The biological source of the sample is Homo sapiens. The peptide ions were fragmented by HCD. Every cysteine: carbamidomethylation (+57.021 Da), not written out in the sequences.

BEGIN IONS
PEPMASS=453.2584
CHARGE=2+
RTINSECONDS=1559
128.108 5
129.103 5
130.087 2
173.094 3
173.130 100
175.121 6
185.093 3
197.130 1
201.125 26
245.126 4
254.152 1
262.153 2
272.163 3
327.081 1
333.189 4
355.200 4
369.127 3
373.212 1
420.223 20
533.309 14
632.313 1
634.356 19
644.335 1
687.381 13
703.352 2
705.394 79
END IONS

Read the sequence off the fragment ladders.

With m/z 453.2584 and charge 2+, the precursor has a neutral mass of 904.502 Da.

y ladder (C-terminus first), start = water + proton (19.018):
y1 175.121: +156.103 = R
y2 262.153: +87.032 = S
y3 333.189: +71.036 = A
y4 420.223: +87.034 = S
y5 533.309: +113.086 = L/I
y6 634.356: +101.047 = T
y7 705.394: +71.038 = A
What is left from the last y ion to MH+: 200.12 = possibly L/I + S, or T + V (order not shown)

The b ions, taken from the N-terminus, build up from a proton (1.007):
b2 201.125: +200.118 = possibly L/I + S, or T + V (order not shown)
b3 272.163: +71.038 = A
b4 373.212: +101.049 = T

Sequence with mass gaps: [200.118]ATLSASR. Mass does not tell L from I, so L stands for either.

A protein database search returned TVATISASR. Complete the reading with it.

Gap 200.118 -> TV (200.116)
Total: 904.498 Da calculated, 904.502 Da from the precursor.

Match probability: 99%
Assignments:
mz,ion
173.130,a2
705.394,y7
201.125,b2
420.223,y4
634.356,y6
533.309,y5
687.381,y7-H2O
175.121,y1
245.126,y2-NH3
333.189,y3
355.200,b4-H2O
173.094,AT internal
272.163,b3
262.153,y2
254.152,b3-H2O
373.212,b4